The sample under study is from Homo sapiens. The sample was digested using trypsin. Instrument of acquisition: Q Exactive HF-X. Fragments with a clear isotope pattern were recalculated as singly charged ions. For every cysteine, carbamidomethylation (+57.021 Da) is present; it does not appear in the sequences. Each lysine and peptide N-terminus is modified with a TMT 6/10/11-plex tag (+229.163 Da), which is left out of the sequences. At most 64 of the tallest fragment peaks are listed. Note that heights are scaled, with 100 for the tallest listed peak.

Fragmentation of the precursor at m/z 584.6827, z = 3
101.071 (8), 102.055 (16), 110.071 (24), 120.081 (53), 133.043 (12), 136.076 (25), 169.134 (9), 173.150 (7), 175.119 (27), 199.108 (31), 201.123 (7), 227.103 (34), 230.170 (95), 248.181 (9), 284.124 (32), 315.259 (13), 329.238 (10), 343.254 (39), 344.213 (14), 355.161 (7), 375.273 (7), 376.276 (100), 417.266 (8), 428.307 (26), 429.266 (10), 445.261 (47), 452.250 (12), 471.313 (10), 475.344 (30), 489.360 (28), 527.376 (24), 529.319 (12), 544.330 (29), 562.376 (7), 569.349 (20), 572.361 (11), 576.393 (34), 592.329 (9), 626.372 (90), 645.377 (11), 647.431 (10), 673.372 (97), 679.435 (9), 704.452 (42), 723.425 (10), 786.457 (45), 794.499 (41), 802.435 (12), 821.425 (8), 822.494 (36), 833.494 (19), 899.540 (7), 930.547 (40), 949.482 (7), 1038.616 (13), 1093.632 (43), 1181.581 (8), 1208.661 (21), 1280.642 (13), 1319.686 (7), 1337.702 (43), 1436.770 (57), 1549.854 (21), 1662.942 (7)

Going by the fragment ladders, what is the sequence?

Precursor at m/z 584.6827 and 3+, hence neutral mass 1751.026 Da.

From a start of water plus a proton (19.018), the y ions read from the C-terminal end:
y1 376.276: +357.258 = K(+229.16)
y2 489.360: +113.084 = L/I
y3 576.393: +87.033 = S
y4 647.431: +71.038 = A
y5 704.452: +57.021 = G
y6 833.494: +129.042 = E
y7 930.547: +97.053 = P
Subtracting the last y ion from MH+: 821.49 = a gap of unknown composition

Stepping through the b ions from the N-terminus, beginning from a proton (1.007):
b1 343.254: +342.247 = L/I with the terminal +229.16
b3 569.349: +226.095 = a gap that fits E + P (order open)
b4 626.372: +57.023 = G
b5 723.425: +97.053 = P
b6 822.494: +99.069 = V

The steps fix L(226.095 Da)GPVPEGASLK, where a mass stands for residues that they leave open. I and L are not distinguished.

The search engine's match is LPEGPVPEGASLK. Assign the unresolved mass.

226.095 Da is PE, whose residues add up to 226.095.
Peptide mass: 1751.023 Da (calculated).

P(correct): 99%
Peaks accounted for: [(102.055, "imm. E"), (230.170, "cleaved tag"), (284.124, "internal PEG"), (315.259, "a1"), (343.254, "b1"), (344.213, "y5-NH3++"), (355.161, "internal PEGA"), (376.276, "y1"), (489.360, "y2"), (569.349, "b3"), (576.393, "y3"), (626.372, "b4"), (647.431, "y4"), (704.452, "y5"), (723.425, "b5"), (794.499, "a6"), (822.494, "b6"), (833.494, "y6"), (930.547, "y7")]